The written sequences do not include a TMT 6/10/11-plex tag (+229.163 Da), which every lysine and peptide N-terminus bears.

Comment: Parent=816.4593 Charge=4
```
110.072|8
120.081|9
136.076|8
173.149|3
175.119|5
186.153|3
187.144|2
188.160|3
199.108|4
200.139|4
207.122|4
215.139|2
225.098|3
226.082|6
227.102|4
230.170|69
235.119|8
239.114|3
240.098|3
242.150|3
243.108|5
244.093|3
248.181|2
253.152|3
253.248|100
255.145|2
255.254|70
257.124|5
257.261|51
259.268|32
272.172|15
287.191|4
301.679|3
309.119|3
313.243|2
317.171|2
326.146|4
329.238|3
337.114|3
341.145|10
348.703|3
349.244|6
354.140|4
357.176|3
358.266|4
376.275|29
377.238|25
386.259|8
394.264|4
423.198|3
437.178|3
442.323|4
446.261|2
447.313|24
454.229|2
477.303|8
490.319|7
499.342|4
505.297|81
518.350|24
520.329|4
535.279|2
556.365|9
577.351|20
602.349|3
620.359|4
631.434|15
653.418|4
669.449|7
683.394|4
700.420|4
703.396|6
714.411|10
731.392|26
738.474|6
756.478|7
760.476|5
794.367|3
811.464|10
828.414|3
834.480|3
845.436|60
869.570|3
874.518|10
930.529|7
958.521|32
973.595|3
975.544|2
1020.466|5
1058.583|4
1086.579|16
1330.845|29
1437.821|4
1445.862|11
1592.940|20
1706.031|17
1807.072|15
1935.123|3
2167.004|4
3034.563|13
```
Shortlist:
1. FQPENLQQNQTIFDKVNELAAK - 99%
Modified residues: only the fixed ones; Elemental formula: C138[13C]12H239N34[15N]3O43; Theoretical neutral mass: 3261.7966 Da; Cleavages seen: 20 of 21; From protein: NADP-dependent oxidoreductase domain-containing protein (KIW84_035721, A0A9D5B148); Precursor neutral mass: 3261.808 Da; Residues whose order the peaks leave open: Q8-N9
Fragment assignments: y1 at 376.275, y2 at 447.313, y3 at 518.350, y4 at 631.434, y5 at 760.476, y6 at 874.518, y7 at 973.595, y8 at 1330.845, y9 at 1445.862, y10 at 1592.940, y11 at 1706.031, y12 at 1807.072, y13 at 1935.123, b1 at 377.238, b2 at 505.297, b3 at 602.349, b4 at 731.392, b5 at 845.436, b6 at 958.521, b7 at 1086.579, y1-H2O at 358.266, b5-NH3 at 828.414, a1 at 349.244, a2 at 477.303, a4 at 703.396, a6 at 930.529, a7 at 1058.583, internal TI-CO at 187.144, internal PE-CO at 199.108, internal TI at 215.139, internal EN-H2O at 226.082, internal PE at 227.102, internal LQ at 242.150, internal QN at 243.108, internal EN at 244.093, internal QQ at 257.124, internal PEN at 341.145, internal ENL at 357.176, internal PENL at 454.229, internal FDK at 620.359, internal KVNE at 700.420, immonium F at 120.081, whole tag at 230.170

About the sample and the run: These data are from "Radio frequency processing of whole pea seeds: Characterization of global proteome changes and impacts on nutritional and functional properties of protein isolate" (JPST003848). The sample derives from Lathyrus oleraceus subsp. oleraceus. The sample: material: seed protein isolate. Proteolytic enzyme: trypsin. Instrument of acquisition: Q Exactive.